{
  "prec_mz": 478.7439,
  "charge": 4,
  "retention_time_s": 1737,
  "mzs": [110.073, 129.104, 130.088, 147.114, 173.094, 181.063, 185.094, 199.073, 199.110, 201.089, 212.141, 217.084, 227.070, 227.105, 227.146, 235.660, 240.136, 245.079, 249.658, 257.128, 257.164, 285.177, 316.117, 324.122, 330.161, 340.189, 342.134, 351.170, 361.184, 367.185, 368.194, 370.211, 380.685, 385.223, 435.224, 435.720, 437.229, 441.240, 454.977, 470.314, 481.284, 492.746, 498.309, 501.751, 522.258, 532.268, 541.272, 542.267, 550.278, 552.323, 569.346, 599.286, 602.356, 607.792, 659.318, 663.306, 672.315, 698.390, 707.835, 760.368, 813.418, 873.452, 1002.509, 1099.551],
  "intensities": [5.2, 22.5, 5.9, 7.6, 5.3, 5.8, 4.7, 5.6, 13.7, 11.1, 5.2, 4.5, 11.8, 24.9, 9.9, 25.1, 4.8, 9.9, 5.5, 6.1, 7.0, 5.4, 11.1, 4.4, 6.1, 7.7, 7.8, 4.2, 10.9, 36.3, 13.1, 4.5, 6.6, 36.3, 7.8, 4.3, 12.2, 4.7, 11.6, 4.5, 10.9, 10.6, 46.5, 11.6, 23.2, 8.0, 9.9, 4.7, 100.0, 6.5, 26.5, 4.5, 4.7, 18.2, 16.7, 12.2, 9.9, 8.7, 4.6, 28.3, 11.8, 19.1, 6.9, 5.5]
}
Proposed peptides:
1) KQQIAEDPELTHSSSNK, probability 99%
Molecular formula: C79H130N24O31
Theoretical neutral mass: 1910.9334 Da
Error: +6.8 ppm
Intensity explained: 86%
Bond coverage: 13 of 16
Residues the ladder does not order: K1-Q2, S14-N16
Matched peaks: {"110.073": "imm H", "129.104": "y1-H2O", "130.088": "y1-NH3", "147.114": "y1", "173.094": "internal AE-CO", "199.110": "internal PE-CO", "201.089": "internal AE", "217.084": "internal ED-CO", "227.070": "internal ED-H2O", "227.105": "internal PE", "240.136": "b2-NH3", "245.079": "internal ED", "249.658": "b4 2+", "257.128": "internal QQ", "257.164": "b2", "285.177": "b5 2+", "316.117": "internal AED", "324.122": "internal EDP-H2O", "330.161": "y6 2+", "340.189": "internal PEL", "342.134": "internal EDP", "367.185": "y10 3+", "368.194": "b3-NH3", "370.211": "internal QQI", "380.685": "y7 2+", "385.223": "b3", "435.224": "y4", "437.229": "y8 2+", "441.240": "internal PELT", "470.314": "a4", "481.284": "b4-NH3", "492.746": "y9-H2O 2+", "498.309": "b4", "501.751": "y9 2+", "522.258": "y5", "541.272": "y10-H2O 2+", "550.278": "y10 2+", "552.323": "b5-NH3", "569.346": "b5", "607.792": "y11 2+", "659.318": "y6", "663.306": "y12-H2O 2+", "672.315": "y12 2+", "698.390": "b6", "707.835": "y13 2+", "760.368": "y7", "813.418": "b7", "873.452": "y8", "1099.551": "y10"}

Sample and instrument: The biological material was derived from Homo sapiens. Fragmentation | HCD.